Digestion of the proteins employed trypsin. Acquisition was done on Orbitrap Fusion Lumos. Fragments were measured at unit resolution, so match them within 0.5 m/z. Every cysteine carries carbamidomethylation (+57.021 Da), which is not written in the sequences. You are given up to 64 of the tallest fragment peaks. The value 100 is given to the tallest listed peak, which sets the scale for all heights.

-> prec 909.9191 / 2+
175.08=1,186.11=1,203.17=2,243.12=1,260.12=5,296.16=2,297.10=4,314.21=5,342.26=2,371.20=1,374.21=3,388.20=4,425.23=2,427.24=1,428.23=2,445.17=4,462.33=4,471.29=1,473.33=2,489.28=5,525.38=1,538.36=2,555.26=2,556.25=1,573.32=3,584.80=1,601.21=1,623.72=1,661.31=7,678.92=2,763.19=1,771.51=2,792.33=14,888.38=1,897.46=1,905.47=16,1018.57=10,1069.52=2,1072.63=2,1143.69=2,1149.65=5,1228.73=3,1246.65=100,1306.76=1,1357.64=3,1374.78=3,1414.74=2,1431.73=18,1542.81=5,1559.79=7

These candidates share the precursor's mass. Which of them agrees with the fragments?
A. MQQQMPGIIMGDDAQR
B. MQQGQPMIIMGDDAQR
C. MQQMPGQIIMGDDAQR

B = MQQGQPMIIMGDDAQR.

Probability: 0.99
Ion assignments: b2-NH3 243.12, b2 260.12, b3-NH3 371.20, y3 374.21, b3 388.20, b4-H2O 427.24, b4-NH3 428.23, b4 445.17, y4 489.28, b5-H2O 555.26, b5 573.32, y6 661.31, y12-H2O 2+ 678.92, y7 792.33, b8-NH3 897.46, y8 905.47, y9 1018.57, y10 1149.65, y11-H2O 1228.73, y11 1246.65, y12-NH3 1357.64, y12 1374.78, y13-NH3 1414.74, y13 1431.73, y14-NH3 1542.81, y14 1559.79